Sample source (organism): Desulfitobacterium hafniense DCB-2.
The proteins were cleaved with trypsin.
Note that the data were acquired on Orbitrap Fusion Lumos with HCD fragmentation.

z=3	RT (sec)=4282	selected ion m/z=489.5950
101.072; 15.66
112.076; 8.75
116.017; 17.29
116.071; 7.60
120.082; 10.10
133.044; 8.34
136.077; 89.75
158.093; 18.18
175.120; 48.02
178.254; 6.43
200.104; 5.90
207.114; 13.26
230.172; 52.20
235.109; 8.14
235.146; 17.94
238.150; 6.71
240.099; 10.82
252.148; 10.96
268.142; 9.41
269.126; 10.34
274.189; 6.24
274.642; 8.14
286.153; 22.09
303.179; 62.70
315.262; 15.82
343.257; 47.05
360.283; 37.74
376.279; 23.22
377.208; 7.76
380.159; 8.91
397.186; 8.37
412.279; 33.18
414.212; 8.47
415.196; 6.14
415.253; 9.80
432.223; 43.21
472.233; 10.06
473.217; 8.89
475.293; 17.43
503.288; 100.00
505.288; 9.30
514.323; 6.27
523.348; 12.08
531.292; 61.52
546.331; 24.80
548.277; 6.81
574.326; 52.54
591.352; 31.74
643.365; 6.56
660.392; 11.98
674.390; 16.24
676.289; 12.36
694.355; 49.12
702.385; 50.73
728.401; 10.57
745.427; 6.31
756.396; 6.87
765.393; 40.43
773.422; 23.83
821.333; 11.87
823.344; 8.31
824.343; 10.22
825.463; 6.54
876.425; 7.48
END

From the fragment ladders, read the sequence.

A neutral mass of 1465.763 Da follows from the precursor at m/z 489.5950 with charge 3+.

Stepping through the y ions from the C-terminus, beginning from water plus a proton (19.018):
y1 175.120: +156.102 = R
y2 303.179: +128.059 = Q
y3 432.223: +129.044 = E
y4 531.292: +99.069 = V
y5 694.355: +163.063 = Y
y6 765.393: +71.038 = A
MH+ - last y ion: 701.38 = a stretch that the mass alone does not identify

b ions: N-terminus first, starting mass one proton (1.007):
b1 343.257: +342.250 = L/I with the terminal +229.16
b2 503.288: +160.031 = C(+57.02)
b3 574.326: +71.038 = A
b4 702.385: +128.059 = Q
b5 773.422: +71.037 = A

This spectrum was matched to (+229.16)-LC(+57.02)AQAYVEQR, which has a computed mass of 1465.755 Da. Telling L from I takes more than these masses.

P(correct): 0.99
Peak assignments: imm Q at 101.072 | imm C(cam) at 133.044 | imm Y at 136.077 | y1-NH3 at 158.093 | y1 at 175.120 | internal AQ at 200.104 | internal AY-CO at 207.114 | cleaved tag at 230.172 | internal AY at 235.109 | y2-NH3 at 286.153 | y2 at 303.179 | a1 at 315.262 | b1 at 343.257 | y3-H2O at 414.212 | y3-NH3 at 415.196 | y3 at 432.223 | a2 at 475.293 | b2 at 503.288 | y4 at 531.292 | a3 at 546.331 | b3 at 574.326 | a4 at 674.390 | y5 at 694.355 | b4 at 702.385 | a5 at 745.427 | b5-NH3 at 756.396 | y6 at 765.393 | b5 at 773.422 | y7-NH3 at 876.425